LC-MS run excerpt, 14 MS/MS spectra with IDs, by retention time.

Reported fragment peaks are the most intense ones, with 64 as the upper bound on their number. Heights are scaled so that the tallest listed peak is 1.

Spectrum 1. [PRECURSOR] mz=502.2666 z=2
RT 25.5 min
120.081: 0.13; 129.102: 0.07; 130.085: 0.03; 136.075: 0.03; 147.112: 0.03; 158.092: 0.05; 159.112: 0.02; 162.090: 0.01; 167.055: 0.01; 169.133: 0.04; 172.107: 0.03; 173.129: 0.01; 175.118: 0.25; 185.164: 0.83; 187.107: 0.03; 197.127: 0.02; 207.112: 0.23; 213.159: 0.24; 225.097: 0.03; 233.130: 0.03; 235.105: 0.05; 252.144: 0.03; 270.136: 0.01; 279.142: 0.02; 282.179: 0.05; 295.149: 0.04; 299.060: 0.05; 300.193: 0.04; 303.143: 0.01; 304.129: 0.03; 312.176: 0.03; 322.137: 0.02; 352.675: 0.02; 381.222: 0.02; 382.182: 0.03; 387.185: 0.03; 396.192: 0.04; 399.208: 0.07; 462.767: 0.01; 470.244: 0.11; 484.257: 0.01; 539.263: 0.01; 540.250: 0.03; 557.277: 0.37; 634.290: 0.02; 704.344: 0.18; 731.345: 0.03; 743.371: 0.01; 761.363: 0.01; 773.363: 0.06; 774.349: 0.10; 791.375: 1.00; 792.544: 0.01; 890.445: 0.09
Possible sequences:
1. LVSFSASHR (confident)
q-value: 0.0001
Source protein: 6-pyruvoyl tetrahydrobiopterin synthase (Pts, Q9R1Z7)
Species: Mus musculus
Fragment matches:
m/z 120.081: Imm-F
m/z 158.092: y1-NH3
m/z 159.112: internal VS-CO
m/z 175.118: y1
m/z 185.164: a2
m/z 187.107: internal VS
m/z 207.112: internal SF-CO
m/z 213.159: b2
m/z 225.097: internal SH
m/z 235.105: internal SF
m/z 270.136: y5-H2O++
m/z 279.142: y5++
m/z 282.179: b3-H2O
m/z 295.149: y2-NH3
m/z 300.193: b3
m/z 304.129: internal SFS-H2O
m/z 312.176: y2
m/z 322.137: internal SFS
m/z 352.675: y6++
m/z 382.182: y3-NH3
m/z 387.185: y7-H2O++
m/z 396.192: y7++
m/z 399.208: y3
m/z 470.244: y4
m/z 539.263: y5-H2O
m/z 540.250: y5-NH3
m/z 557.277: y5
m/z 704.344: y6
m/z 773.363: y7-H2O
m/z 774.349: y7-NH3
m/z 791.375: y7
m/z 890.445: y8

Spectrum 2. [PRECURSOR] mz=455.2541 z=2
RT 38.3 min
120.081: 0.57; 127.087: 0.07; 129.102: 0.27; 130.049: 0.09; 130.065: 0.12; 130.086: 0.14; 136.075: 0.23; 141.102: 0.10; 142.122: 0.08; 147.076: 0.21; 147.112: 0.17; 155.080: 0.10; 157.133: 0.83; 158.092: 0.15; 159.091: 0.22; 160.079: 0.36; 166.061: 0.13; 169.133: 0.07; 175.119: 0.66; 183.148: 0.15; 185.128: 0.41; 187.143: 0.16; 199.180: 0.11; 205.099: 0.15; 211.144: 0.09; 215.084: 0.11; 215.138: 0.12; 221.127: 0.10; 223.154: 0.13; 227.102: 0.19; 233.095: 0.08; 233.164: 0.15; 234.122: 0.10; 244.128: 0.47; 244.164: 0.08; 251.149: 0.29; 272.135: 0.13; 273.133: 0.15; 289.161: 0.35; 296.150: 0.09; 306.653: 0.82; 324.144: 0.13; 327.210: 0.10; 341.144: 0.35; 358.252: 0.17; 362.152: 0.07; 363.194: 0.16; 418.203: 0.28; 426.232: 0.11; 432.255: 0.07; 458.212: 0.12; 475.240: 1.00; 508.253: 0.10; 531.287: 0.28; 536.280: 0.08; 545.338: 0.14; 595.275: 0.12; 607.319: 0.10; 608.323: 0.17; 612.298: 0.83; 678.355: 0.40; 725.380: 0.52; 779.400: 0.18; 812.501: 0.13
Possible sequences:
1. ALLHWNR (confident)
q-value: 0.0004
Source protein: Protein sel-1 homolog 1 (Sel1l, Q9Z2G6)
Species: Mus musculus
Fragment matches:
m/z 157.133: a2
m/z 158.092: y1-NH3
m/z 159.091: Imm-W
m/z 175.119: y1
m/z 185.128: b2
m/z 223.154: internal LH-CO
m/z 251.149: internal LH
m/z 272.135: y2-NH3
m/z 289.161: y2
m/z 296.150: internal HW-CO
m/z 306.653: y4++
m/z 324.144: internal HW
m/z 363.194: y5++
m/z 458.212: y3-NH3
m/z 475.240: y3
m/z 595.275: y4-NH3
m/z 612.298: y4
m/z 725.380: y5

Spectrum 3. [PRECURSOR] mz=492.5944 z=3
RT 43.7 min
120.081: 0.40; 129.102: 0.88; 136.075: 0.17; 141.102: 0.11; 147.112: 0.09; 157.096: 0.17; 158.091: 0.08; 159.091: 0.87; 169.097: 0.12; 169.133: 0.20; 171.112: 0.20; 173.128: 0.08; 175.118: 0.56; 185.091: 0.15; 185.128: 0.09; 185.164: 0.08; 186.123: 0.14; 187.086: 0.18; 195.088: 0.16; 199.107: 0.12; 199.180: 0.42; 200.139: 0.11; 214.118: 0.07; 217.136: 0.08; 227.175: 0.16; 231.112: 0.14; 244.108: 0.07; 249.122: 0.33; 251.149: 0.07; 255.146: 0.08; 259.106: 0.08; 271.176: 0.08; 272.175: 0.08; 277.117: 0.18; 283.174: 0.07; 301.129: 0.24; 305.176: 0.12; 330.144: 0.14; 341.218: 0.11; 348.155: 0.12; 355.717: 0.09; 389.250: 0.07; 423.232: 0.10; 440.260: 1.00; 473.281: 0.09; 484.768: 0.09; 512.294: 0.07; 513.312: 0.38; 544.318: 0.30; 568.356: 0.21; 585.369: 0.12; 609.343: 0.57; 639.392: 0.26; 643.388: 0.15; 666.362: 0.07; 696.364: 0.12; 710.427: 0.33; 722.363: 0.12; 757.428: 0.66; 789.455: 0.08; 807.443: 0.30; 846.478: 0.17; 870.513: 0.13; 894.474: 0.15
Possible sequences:
1. GGWLAPSPTPTVHR (probable)
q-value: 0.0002
Source protein: Ligand dependent nuclear receptor corepressor (Lcor, A0A571BF12)
Species: Mus musculus
Fragment matches:
m/z 158.091: y1-NH3
m/z 159.091: Imm-W
m/z 175.118: y1
m/z 301.129: b3
m/z 305.176: y5++
m/z 512.294: y4
m/z 609.343: y5
m/z 807.443: y7
m/z 894.474: y8

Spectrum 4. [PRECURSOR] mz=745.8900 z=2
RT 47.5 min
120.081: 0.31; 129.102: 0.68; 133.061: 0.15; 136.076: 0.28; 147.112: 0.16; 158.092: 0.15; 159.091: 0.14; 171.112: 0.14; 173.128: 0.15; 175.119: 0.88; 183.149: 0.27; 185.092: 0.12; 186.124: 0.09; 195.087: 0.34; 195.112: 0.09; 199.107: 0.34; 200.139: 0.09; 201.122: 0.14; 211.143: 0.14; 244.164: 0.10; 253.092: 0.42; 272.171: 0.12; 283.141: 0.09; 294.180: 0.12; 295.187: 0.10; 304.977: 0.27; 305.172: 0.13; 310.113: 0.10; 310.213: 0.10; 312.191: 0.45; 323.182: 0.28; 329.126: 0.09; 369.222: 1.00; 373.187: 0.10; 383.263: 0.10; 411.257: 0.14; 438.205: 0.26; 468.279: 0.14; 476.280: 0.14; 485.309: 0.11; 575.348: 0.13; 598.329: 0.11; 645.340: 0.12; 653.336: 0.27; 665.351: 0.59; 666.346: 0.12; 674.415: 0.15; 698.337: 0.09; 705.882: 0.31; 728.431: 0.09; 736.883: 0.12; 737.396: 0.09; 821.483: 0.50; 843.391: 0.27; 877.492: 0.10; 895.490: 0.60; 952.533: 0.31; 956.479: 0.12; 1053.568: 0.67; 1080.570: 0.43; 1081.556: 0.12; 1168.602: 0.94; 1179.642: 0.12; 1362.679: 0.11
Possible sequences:
1. KGHDTMFVVLTSR (confident)
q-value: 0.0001
Source protein: Katanin p80 WD40 repeat-containing subunit B1 (Katnb1, Q8BG40)
Species: Mus musculus
Fragment matches:
m/z 120.081: Imm-F
m/z 158.092: y1-NH3
m/z 175.119: y1
m/z 186.124: b2
m/z 295.187: a3
m/z 305.172: b3-H2O
m/z 310.113: internal GHD
m/z 323.182: b3
m/z 438.205: b4
m/z 476.280: y4
m/z 575.348: y5
m/z 653.336: y11++
m/z 674.415: y6
m/z 736.883: parent-H2O++
m/z 821.483: y7
m/z 952.533: y8
m/z 1053.568: y9
m/z 1168.602: y10
m/z 1362.679: y12

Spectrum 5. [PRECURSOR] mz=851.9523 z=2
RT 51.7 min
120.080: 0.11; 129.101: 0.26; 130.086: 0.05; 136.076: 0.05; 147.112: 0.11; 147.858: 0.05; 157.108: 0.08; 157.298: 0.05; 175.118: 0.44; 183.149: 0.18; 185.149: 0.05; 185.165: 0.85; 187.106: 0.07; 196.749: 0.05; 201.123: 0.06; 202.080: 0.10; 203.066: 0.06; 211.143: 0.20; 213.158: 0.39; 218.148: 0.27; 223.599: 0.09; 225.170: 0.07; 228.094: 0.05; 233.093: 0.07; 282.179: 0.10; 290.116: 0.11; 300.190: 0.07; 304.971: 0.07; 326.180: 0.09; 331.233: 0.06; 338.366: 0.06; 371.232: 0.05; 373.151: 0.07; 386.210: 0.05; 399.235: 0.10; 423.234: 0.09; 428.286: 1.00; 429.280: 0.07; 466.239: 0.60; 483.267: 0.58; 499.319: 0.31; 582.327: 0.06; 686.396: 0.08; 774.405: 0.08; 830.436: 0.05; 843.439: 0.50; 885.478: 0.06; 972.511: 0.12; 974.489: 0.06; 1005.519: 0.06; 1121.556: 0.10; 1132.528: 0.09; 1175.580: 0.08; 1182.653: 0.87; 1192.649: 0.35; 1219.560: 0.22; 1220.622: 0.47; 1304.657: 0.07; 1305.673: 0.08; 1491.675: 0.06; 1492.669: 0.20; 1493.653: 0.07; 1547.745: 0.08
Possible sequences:
1. RLEGNQYLFVPPNR (probable)
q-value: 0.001
Source protein: NAD-dependent protein deacetylase sirtuin-1 (Sirt1, Q923E4)
Species: Mus musculus
Fragment matches:
m/z 120.080: Imm-F
m/z 136.076: Imm-Y
m/z 157.108: y1-H2O
m/z 175.118: y1
m/z 371.232: a3
m/z 386.210: y3
m/z 399.235: b3
m/z 466.239: y4-NH3
m/z 483.267: y4
m/z 582.327: y5
m/z 843.439: parent-NH3++
m/z 974.489: b8
m/z 1005.519: y8
m/z 1121.556: b9
m/z 1220.622: b10
m/z 1304.657: y11

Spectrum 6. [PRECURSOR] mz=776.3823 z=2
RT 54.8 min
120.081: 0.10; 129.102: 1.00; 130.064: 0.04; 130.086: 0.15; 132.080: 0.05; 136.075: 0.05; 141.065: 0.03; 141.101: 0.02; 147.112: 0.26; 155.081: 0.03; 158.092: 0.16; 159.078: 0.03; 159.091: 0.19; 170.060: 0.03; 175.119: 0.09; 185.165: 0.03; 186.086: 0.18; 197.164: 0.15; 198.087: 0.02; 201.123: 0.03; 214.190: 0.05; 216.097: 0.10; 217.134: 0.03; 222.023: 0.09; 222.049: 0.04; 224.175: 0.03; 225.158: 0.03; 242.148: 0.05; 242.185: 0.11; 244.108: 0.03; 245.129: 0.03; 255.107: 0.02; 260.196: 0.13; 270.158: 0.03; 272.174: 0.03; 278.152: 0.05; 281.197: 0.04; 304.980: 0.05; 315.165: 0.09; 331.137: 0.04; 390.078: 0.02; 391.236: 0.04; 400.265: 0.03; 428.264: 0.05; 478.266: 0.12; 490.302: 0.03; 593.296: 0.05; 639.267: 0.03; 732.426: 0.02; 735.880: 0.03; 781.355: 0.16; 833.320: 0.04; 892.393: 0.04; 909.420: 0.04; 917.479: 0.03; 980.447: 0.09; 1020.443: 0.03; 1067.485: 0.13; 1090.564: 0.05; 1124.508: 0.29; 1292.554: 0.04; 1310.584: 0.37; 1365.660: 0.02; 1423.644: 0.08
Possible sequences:
1. KIWGSAQGMDSMLK (confident)
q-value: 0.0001
Source protein: Chromodomain Y-like protein (Cdyl, Q9WTK2)
Species: Mus musculus
Fragment matches:
m/z 129.102: y1-H2O
m/z 130.086: y1-NH3
m/z 141.065: internal SA-H2O
m/z 147.112: y1
m/z 158.092: internal QG-CO
m/z 159.078: internal SA
m/z 159.091: Imm-W
m/z 186.086: internal QG
m/z 198.087: internal GSA-H2O
m/z 214.190: a2
m/z 216.097: internal GSA
m/z 217.134: internal ML-CO
m/z 224.175: b2-H2O
m/z 225.158: b2-NH3
m/z 242.185: b2
m/z 244.108: internal WG
m/z 245.129: internal ML
m/z 260.196: y2
m/z 331.137: internal WGS
m/z 391.236: y3
m/z 400.265: a3
m/z 428.264: b3
m/z 478.266: y4
m/z 593.296: y5
m/z 781.355: y7
m/z 892.393: y8-NH3
m/z 909.420: y8
m/z 980.447: y9
m/z 1067.485: y10
m/z 1124.508: y11
m/z 1292.554: b12
m/z 1310.584: y12
m/z 1423.644: y13

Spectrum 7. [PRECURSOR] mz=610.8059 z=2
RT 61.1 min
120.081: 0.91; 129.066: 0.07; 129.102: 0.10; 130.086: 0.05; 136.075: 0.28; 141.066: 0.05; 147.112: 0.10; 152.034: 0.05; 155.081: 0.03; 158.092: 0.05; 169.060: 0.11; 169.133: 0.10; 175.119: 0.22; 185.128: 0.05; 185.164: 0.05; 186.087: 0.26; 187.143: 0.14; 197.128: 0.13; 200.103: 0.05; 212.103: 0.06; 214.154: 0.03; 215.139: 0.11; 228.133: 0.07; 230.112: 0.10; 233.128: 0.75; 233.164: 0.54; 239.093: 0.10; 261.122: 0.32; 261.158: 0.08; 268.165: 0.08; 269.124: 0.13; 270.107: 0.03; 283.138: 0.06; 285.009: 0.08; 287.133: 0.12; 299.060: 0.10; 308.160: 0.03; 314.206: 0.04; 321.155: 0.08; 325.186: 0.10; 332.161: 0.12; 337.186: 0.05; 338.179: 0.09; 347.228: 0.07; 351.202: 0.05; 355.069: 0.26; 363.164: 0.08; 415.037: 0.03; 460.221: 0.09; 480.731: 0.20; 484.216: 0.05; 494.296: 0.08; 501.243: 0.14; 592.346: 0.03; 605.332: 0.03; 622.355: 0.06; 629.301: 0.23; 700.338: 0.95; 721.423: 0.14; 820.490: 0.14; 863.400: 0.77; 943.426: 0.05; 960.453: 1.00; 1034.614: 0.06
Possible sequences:
1. LFPYAQYYR (confident)
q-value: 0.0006
Source protein: DNA primase small subunit (Prim1, P20664)
Species: Mus musculus
Fragment matches:
m/z 120.081: Imm-F
m/z 136.075: Imm-Y
m/z 158.092: y1-NH3
m/z 175.119: y1
m/z 200.103: internal AQ
m/z 233.128: internal PY-CO
m/z 233.164: a2
m/z 261.122: internal PY
m/z 261.158: b2
m/z 321.155: y2-NH3
m/z 332.161: internal PYA
m/z 338.179: y2
m/z 363.164: internal YAQ
m/z 480.731: y7++
m/z 484.216: y3-NH3
m/z 501.243: y3
m/z 629.301: y4
m/z 700.338: y5
m/z 863.400: y6
m/z 943.426: y7-NH3
m/z 960.453: y7
Further peaks fit a co-eluting peptide: GQTLVVQFTVK [z=2] - y1 147.112, b2 186.087, b3 287.133, y3 347.228, y4 494.296, y5 622.355, y6 721.423, y7 820.490, y9 1034.614

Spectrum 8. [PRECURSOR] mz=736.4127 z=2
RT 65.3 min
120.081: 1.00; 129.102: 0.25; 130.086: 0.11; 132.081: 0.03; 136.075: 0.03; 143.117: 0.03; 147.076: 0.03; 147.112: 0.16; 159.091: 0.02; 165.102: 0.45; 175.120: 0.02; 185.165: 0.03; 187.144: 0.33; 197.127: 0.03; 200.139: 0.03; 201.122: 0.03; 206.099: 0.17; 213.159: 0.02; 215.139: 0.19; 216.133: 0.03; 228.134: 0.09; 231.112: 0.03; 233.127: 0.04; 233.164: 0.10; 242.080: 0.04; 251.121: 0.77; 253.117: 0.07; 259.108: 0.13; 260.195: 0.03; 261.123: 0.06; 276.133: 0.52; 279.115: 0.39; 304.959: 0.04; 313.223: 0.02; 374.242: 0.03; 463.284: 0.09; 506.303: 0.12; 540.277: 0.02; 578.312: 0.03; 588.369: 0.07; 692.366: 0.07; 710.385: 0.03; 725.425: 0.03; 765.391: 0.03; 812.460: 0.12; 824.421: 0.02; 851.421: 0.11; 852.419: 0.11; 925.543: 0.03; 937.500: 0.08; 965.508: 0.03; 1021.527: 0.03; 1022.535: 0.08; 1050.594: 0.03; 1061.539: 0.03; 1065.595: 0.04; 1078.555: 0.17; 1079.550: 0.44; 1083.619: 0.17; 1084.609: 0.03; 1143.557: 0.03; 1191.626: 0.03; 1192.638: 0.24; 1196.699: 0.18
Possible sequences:
1. FQLGTLSHTLNIK (confident)
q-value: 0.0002
Source protein: AP-3 complex subunit beta-1 (Ap3b1, Q9Z1T1)
Species: Mus musculus
Fragment matches:
m/z 120.081: Imm-F
m/z 129.102: y1-H2O
m/z 130.086: y1-NH3
m/z 147.112: y1
m/z 259.108: b2-NH3
m/z 260.195: y2
m/z 276.133: b2
m/z 374.242: y3
m/z 588.369: y5
m/z 725.425: y6
m/z 812.460: y7
m/z 925.543: y8
m/z 1065.595: y10-H2O
m/z 1083.619: y10
m/z 1196.699: y11

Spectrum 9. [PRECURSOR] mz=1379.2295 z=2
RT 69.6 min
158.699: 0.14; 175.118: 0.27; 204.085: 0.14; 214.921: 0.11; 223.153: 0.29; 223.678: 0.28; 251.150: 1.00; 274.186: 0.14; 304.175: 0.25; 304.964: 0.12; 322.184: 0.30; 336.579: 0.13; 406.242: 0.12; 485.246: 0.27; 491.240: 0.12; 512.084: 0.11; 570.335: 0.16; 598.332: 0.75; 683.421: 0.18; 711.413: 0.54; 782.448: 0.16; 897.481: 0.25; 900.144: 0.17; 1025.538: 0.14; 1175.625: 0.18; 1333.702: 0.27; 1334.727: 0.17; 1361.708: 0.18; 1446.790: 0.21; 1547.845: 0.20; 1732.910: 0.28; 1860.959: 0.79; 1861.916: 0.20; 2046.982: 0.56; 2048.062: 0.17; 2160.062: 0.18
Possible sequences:
1. HLAYLIADQGQTLGTGTTTNLSQVVR (confident)
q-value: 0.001
Source protein: Small G protein signaling modulator 3 (Sgsm3, Q8VCZ6)
Species: Mus musculus
Fragment matches:
m/z 175.118: y1
m/z 223.153: a2
m/z 251.150: b2
m/z 274.186: y2
m/z 304.175: b3-H2O
m/z 322.184: b3
m/z 485.246: b4
m/z 570.335: y5-H2O
m/z 598.332: b5
m/z 683.421: y6-H2O
m/z 711.413: b6
m/z 782.448: b7
m/z 897.481: b8
m/z 1025.538: b9
m/z 1175.625: y11
m/z 1333.702: y13
m/z 1446.790: y14
m/z 1547.845: y15
m/z 1732.910: y17
m/z 1860.959: y18

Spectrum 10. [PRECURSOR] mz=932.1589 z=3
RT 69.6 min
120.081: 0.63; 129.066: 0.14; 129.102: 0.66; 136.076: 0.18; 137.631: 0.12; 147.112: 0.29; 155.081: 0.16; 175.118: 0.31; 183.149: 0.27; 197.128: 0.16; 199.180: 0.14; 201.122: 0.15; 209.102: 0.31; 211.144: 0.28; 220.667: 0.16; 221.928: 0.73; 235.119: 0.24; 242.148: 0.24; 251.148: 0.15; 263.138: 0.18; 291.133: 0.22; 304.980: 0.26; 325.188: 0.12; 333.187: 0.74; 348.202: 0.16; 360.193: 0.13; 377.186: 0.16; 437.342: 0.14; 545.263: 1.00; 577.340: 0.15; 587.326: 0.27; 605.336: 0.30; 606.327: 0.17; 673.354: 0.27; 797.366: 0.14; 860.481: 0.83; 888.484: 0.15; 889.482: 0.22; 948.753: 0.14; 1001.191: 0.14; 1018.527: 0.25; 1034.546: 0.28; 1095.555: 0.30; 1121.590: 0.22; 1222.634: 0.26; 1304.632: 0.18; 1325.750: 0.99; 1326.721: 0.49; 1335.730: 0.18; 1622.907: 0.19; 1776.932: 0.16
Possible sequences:
1. LPHASVPSAASPLSSGLTSFTLKPDGTR (probable)
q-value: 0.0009
Source protein: Sal-like protein 4 (Sall4, Q8BX22)
Species: Mus musculus
Fragment matches:
m/z 120.081: Imm-F
m/z 175.118: y1
m/z 183.149: a2
m/z 197.128: internal VP
m/z 201.122: internal LS
m/z 209.102: internal HA
m/z 211.144: b2
m/z 235.119: internal PH
m/z 333.187: y3
m/z 348.202: b3
m/z 545.263: y5
m/z 577.340: a6
m/z 587.326: b6-H2O
m/z 605.336: b6
m/z 673.354: y6
m/z 1018.527: b11
m/z 1034.546: y9
m/z 1095.555: y22++
m/z 1121.590: y10
m/z 1222.634: y11
m/z 1335.730: y12
m/z 1776.932: y17

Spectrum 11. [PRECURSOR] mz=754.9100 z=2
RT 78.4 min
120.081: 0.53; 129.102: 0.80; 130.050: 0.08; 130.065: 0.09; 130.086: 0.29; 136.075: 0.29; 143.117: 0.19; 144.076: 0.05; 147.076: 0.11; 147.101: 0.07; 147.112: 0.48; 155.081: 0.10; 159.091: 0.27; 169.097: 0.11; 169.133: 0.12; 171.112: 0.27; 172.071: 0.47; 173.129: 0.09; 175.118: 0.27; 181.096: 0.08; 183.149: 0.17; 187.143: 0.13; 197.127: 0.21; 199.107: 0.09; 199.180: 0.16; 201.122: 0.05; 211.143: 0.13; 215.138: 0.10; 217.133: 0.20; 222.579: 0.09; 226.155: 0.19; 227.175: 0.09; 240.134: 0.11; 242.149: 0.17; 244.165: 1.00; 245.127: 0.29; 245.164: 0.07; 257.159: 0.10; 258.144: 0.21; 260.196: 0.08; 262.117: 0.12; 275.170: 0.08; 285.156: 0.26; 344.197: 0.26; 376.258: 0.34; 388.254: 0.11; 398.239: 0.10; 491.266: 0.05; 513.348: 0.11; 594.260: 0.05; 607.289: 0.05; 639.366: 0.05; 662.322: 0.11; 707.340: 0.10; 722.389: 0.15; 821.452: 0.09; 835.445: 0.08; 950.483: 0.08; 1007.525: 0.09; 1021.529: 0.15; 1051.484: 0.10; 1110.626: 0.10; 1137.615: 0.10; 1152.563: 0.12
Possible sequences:
1. KSVMLYVAEMIPK (confident)
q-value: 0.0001
Fragment matches:
m/z 129.102: y1-H2O
m/z 130.086: y1-NH3
m/z 136.075: Imm-Y
m/z 147.112: y1
m/z 199.107: b2-NH3
m/z 226.155: y2-H2O
m/z 244.165: y2
m/z 344.197: internal VML
m/z 722.389: b6
m/z 821.452: b7
m/z 950.483: y8
m/z 1021.529: b9
m/z 1152.563: b10

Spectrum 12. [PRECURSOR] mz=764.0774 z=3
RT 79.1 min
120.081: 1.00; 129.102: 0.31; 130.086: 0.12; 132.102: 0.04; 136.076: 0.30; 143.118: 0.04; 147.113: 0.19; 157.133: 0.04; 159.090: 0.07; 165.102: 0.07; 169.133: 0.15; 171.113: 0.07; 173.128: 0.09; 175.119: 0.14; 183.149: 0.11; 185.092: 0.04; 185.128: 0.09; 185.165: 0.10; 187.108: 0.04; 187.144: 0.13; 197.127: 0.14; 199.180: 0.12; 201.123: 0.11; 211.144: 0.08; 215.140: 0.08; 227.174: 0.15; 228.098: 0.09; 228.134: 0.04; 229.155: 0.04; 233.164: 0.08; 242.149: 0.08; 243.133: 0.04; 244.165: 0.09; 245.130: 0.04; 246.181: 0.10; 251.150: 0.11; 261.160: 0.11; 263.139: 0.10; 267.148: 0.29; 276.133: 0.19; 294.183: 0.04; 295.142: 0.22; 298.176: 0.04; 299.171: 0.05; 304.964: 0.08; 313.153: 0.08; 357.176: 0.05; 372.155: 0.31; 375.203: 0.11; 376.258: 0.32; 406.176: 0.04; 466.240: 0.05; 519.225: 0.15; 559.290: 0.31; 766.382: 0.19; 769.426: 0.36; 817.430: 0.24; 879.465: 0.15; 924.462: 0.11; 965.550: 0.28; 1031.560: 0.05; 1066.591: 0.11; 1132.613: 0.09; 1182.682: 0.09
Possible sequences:
1. SQHLSNVLMTLTPVPLPSPMK (probable)
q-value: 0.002
Fragment matches:
m/z 129.102: y1-H2O
m/z 130.086: y1-NH3
m/z 147.113: y1
m/z 294.183: internal PVP
m/z 298.176: internal TPV
m/z 375.203: y3
m/z 466.240: b4
m/z 559.290: y5
m/z 766.382: b7
m/z 769.426: y7
m/z 879.465: b8
m/z 965.550: y9
m/z 1066.591: y10

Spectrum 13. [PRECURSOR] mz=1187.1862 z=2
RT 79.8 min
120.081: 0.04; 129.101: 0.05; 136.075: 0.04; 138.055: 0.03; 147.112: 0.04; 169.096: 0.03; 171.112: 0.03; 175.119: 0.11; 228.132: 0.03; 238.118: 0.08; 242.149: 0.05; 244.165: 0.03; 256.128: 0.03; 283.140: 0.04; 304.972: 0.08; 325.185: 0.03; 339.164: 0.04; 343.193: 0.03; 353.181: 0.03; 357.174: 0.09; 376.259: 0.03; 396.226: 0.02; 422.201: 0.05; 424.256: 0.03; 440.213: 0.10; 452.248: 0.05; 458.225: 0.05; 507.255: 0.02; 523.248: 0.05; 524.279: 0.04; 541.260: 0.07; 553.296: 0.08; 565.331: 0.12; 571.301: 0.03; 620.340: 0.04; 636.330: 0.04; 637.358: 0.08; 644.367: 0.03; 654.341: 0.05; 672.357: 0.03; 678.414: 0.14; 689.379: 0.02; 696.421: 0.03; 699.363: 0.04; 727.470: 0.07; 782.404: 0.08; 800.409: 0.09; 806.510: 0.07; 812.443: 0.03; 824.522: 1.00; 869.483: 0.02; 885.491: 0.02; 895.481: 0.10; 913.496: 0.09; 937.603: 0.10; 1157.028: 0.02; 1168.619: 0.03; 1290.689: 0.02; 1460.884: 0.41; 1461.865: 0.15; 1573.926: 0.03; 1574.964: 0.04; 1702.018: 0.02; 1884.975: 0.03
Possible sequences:
1. TPGTTTIQLPANLQLPPGTVLIK (probable)
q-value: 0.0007
Source protein: Transcription initiation factor TFIID subunit 4B (Taf4b, G5E8Z2)
Species: Mus musculus
Fragment matches:
m/z 129.101: y1-H2O
m/z 147.112: y1
m/z 169.096: internal PA
m/z 171.112: a2
m/z 228.132: a3
m/z 238.118: b3-H2O
m/z 242.149: internal IQ
m/z 256.128: b3
m/z 283.140: internal PAN
m/z 339.164: b4-H2O
m/z 353.181: internal PPGT
m/z 357.174: b4
m/z 440.213: b5-H2O
m/z 452.248: internal PPGTV
m/z 458.225: b5
m/z 524.279: internal PANLQ
m/z 541.260: b6-H2O
m/z 565.331: internal PPGTVL
m/z 654.341: b7-H2O
m/z 672.357: b7
m/z 727.470: y7
m/z 782.404: b8-H2O
m/z 800.409: b8
m/z 806.510: y8-H2O
m/z 824.522: y8
m/z 895.481: b9-H2O
m/z 913.496: b9
m/z 937.603: y9
m/z 1290.689: b13-H2O
m/z 1460.884: y14
m/z 1702.018: y16
m/z 1884.975: b19-NH3

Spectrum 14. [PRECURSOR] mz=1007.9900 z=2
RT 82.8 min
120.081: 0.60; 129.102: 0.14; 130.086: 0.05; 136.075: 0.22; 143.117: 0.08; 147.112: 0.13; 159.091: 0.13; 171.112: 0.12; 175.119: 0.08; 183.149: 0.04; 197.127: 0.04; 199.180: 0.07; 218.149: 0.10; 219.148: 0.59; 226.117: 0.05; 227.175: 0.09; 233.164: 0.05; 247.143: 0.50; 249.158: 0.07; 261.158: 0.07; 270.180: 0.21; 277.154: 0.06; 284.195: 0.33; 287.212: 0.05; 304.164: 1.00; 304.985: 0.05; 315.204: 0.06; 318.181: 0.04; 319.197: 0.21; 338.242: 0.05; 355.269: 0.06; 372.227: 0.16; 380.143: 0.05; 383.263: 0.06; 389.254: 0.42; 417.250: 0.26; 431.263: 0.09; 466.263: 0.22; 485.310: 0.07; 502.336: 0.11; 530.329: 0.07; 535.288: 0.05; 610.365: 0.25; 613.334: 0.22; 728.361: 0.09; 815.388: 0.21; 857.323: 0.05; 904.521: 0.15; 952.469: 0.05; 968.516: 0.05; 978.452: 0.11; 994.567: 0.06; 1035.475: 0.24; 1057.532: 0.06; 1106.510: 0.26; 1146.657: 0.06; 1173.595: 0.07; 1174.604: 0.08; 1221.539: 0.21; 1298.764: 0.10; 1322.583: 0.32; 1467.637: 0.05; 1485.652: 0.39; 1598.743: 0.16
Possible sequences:
1. FVGLLYTDAGYSDFFTAK (confident)
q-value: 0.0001
Source protein: Protein zyg-11 homolog A (Zyg11a, A2BFL2)
Species: Mus musculus
Fragment matches:
m/z 120.081: Imm-F
m/z 129.102: y1-H2O
m/z 130.086: y1-NH3
m/z 136.075: Imm-Y
m/z 143.117: internal GL-CO
m/z 147.112: y1
m/z 171.112: internal GL
m/z 199.180: internal LL-CO
m/z 218.149: y2
m/z 219.148: a2
m/z 227.175: internal LL
m/z 247.143: b2
m/z 249.158: internal LY-CO
m/z 270.180: internal VGL
m/z 277.154: internal LY
m/z 284.195: internal GLL
m/z 304.164: b3
m/z 319.197: y3
m/z 380.143: internal YTD
m/z 383.263: internal VGLL
m/z 389.254: a4
m/z 417.250: b4
m/z 466.263: y4
m/z 502.336: a5
m/z 530.329: b5
m/z 613.334: y5
m/z 728.361: y6
m/z 815.388: y7
m/z 978.452: y8
m/z 1035.475: y9
m/z 1106.510: y10
m/z 1221.539: y11
m/z 1322.583: y12
m/z 1467.637: y13-H2O
m/z 1485.652: y13
m/z 1598.743: y14

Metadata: Taxon: Mus musculus. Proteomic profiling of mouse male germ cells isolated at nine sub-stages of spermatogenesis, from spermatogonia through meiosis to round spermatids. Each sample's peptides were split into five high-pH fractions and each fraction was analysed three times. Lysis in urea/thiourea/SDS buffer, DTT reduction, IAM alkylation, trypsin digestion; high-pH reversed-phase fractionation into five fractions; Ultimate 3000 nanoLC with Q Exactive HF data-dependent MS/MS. Conditions of this sample: material: male germ cells; fraction: fraction 5. Digestion protease: trypsin. Instrument used: Q Exactive HF. Fragmentation used: HCD.